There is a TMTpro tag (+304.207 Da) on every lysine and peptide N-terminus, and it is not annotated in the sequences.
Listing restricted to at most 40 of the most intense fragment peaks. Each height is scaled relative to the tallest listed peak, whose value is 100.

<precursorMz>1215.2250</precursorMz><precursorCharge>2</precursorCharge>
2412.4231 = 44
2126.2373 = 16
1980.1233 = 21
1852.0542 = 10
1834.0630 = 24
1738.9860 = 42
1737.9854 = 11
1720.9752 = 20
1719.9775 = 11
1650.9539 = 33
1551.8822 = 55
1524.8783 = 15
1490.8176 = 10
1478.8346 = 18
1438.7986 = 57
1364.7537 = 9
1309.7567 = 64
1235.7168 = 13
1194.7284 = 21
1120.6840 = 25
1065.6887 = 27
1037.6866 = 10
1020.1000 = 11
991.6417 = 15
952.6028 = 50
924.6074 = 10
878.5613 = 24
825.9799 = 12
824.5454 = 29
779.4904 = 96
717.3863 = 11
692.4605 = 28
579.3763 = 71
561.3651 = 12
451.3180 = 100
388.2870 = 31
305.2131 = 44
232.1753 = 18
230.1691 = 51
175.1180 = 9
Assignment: SKQLEDELVSLQK
Posterior probability: 99%
Next best: none
Elemental formula: C89[13C]21H188N20[15N]6O33
Monoisotopic mass: 2428.4359 Da
Bond coverage: 11 of 12
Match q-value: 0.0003
Source protein: Tropomyosin alpha-1 chain (Tpm1, P58771)
Position in protein: 36-48
Organism: Mus musculus
Fragment assignments:
m/z 305.2131: intact tag
m/z 451.3180: y1
m/z 561.3651: y2-H2O
m/z 579.3763: y2
m/z 692.4605: y3
m/z 779.4904: y4
m/z 824.5454: b2
m/z 825.9799: b9++
m/z 878.5613: y5
m/z 924.6074: a3
m/z 952.6028: b3
m/z 991.6417: y6
m/z 1037.6866: a4
m/z 1065.6887: b4
m/z 1120.6840: y7
m/z 1194.7284: b5
m/z 1235.7168: y8
m/z 1309.7567: b6
m/z 1364.7537: y9
m/z 1438.7986: b7
m/z 1551.8822: b8
m/z 1650.9539: b9
m/z 1719.9775: b10-H2O
m/z 1720.9752: b10-H2O isotope
m/z 1737.9854: b10

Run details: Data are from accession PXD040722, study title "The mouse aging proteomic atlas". The sample is from Mus musculus. Sample details: strain: C57BL/6J; genotype: wild type; mixed in run: ages 6, 15, 24 and 30 months. Proteolytic enzyme: trypsin. The spectra were recorded on Orbitrap Fusion Lumos.